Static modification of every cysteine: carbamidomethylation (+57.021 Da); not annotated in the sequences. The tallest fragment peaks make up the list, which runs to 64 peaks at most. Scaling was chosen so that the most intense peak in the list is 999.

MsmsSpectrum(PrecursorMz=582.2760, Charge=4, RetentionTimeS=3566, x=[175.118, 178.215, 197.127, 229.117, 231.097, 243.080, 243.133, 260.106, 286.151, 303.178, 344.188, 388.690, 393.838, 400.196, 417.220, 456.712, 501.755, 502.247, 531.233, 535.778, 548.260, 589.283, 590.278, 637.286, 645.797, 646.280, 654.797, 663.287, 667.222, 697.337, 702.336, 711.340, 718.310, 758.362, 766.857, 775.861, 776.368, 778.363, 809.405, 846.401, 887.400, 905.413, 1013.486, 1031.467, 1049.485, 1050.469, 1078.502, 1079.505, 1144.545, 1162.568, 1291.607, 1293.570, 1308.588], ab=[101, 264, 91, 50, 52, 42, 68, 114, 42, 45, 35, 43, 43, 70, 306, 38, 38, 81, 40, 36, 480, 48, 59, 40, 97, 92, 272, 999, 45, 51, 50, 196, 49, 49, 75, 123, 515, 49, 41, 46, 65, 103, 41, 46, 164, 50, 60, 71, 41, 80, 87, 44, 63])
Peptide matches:
1. MQK(gg)TDKTMTELEIDMNQR [0.80]
2. MQKTDK(gg)TMTELEIDMNQR [0.15]
Precursor neutral mass: 2325.075 Da
Fragment annotation, taking the likeliest candidate:
m/z 663.287: y_5
m/z 776.368: y_6
m/z 548.260: y_4
m/z 417.220: y_3
m/z 654.797: b_10^2+
m/z 711.340: b_11^2+
m/z 775.861: b_12^2+
m/z 260.106: b_2
m/z 905.413: y_7
m/z 175.118: y_1
m/z 645.797: b_10-H2O^2+
m/z 646.280: b_10-NH3^2+
m/z 502.247: b_3
m/z 766.857: b_12-H2O^2+
m/z 1079.505: b_8 iso1
m/z 400.196: y_3-NH3
m/z 243.133: int(EL)
m/z 887.400: y_7-H2O
m/z 1308.588: b_10
m/z 1078.502: b_8
m/z 590.278: b_9^2+
m/z 231.097: int(TE)
m/z 229.117: int(ID)
m/z 702.336: b_11-H2O^2+
m/z 758.362: y_6-H2O
m/z 718.310: b_5
m/z 846.401: b_6
m/z 303.178: y_2
m/z 388.690: y_6^2+
m/z 286.151: y_2-NH3
m/z 243.080: b_2-NH3
m/z 637.286: b_15^3+
m/z 531.233: y_4-NH3

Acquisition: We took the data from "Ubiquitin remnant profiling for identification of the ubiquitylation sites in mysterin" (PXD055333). The analysed material came from Homo sapiens. Conditions of this sample: strain: HEK293T; material: cells; genotype: mysterin RING finger mutant (H4014N) overexpression; extract: K-ε-GG ubiquitin remnant peptide enrichment. The digestion used trypsin. Setup: Orbitrap Fusion Lumos, HCD.